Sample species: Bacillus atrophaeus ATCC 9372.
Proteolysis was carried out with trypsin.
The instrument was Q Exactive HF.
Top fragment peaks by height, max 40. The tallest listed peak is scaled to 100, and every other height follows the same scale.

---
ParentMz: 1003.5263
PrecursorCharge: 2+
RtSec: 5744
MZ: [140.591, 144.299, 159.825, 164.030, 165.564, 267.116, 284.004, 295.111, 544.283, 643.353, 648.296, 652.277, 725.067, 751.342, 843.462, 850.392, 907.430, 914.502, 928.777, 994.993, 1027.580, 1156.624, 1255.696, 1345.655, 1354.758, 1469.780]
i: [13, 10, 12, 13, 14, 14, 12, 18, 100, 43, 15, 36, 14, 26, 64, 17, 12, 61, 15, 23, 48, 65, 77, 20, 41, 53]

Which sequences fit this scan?
MYNKDVVELASIVPNGTR
Probability correct: 99%

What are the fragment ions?
267.12 = a2, 295.11 = b2, 544.28 = y5, 643.35 = y6, 652.28 = b5, 751.34 = b6, 843.46 = y8, 914.50 = y9, 994.99 = precursor-NH3^2+, 1027.58 = y10, 1156.62 = y11, 1255.70 = y12, 1345.66 = b12-H2O, 1354.76 = y13, 1469.78 = y14

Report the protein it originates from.
Murein transglycosylase (BATR1942_04790, A0ABM5LVQ9), residues 146 to 163.